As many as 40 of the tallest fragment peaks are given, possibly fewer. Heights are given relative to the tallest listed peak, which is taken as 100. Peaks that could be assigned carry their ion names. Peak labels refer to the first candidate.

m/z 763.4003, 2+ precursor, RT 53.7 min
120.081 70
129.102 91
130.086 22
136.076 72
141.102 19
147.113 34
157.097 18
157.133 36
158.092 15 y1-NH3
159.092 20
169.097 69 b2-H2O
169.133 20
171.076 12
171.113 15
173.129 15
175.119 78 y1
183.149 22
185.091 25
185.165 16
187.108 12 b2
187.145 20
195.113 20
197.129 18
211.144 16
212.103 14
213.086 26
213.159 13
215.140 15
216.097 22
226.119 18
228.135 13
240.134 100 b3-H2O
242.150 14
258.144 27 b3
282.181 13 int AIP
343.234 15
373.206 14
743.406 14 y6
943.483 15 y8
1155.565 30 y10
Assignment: VSAIPDEAPTELQR
Est. probability: 90%
Runners-up: none
Modifications: none; Molecular formula: C65H108N18O24; Precursor error: +5.0 ppm; Bond coverage: 6 of 13; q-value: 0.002; Residues whose order the peaks leave open: V1-S2, P5-D6, E7-A8, P9-Q13

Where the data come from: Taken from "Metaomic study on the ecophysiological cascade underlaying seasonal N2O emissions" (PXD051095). Long-term metaproteomics, resolved with metagenomes, was combined with ex situ kinetic tests to study the ecophysiology of a nitrous oxide (N2O)-emitting wastewater treatment plant community across seasons. The aim was to find the environmental and operational triggers of nitrification imbalance that lead to N2O emissions. Runs are activated sludge biomass samples collected over time. Protein cleavage by trypsin. Measured on Q Exactive Plus (HCD).